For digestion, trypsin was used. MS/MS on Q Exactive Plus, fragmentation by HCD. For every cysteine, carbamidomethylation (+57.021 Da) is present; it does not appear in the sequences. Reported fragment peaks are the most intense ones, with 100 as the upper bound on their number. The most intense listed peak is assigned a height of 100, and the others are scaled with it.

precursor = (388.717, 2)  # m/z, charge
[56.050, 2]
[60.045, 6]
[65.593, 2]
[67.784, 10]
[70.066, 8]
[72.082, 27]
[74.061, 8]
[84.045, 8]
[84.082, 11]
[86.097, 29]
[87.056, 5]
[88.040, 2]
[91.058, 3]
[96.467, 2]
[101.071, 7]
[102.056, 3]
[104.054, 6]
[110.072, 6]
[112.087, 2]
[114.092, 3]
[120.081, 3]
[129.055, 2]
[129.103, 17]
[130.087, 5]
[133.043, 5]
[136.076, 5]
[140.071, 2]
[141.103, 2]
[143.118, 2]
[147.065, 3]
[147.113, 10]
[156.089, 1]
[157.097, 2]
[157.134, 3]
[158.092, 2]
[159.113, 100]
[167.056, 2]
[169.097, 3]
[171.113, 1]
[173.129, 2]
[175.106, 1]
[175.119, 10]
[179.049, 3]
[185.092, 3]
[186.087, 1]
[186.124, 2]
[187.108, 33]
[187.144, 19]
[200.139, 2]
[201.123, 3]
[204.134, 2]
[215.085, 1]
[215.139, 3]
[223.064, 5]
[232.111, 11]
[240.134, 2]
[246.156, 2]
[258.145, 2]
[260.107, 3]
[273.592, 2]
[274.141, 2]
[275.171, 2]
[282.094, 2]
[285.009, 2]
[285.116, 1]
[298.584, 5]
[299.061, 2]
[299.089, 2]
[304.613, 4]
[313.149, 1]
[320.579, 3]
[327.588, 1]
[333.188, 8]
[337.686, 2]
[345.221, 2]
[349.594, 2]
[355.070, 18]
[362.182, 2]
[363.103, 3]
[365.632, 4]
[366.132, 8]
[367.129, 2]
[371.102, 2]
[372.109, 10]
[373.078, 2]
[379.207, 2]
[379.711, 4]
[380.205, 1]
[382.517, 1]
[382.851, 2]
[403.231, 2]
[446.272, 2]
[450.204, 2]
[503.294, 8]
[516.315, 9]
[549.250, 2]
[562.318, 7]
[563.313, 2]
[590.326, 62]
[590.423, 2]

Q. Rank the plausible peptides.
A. SVSGISAR - 99%

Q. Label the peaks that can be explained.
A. [(175.119, "y1 +R"), (246.156, "y2 +A"), (333.188, "y3 +S"), (446.272, "y4 +I"), (503.294, "y5 +G"), (590.326, "y6 +S"), (187.108, "b2 +SV"), (274.141, "b3 +S"), (158.092, "y1-NH3"), (169.097, "b2-H2O"), (313.149, "b4-H2O"), (60.045, "a1"), (159.113, "a2"), (379.711, "p-H2O++"), (380.205, "p-NH3++"), (143.118, "int GI-CO"), (171.113, "int GI"), (173.129, "int IS-CO"), (201.123, "int IS"), (240.134, "int SGI-H2O"), (258.145, "int SGI"), (72.082, "immonium V"), (86.097, "immonium L/I"), (112.087, "immonium R-NH3")]

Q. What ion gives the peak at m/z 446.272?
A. What appears at m/z 446.272 is y4, namely the last 4 residues (ISAR), charge 1+.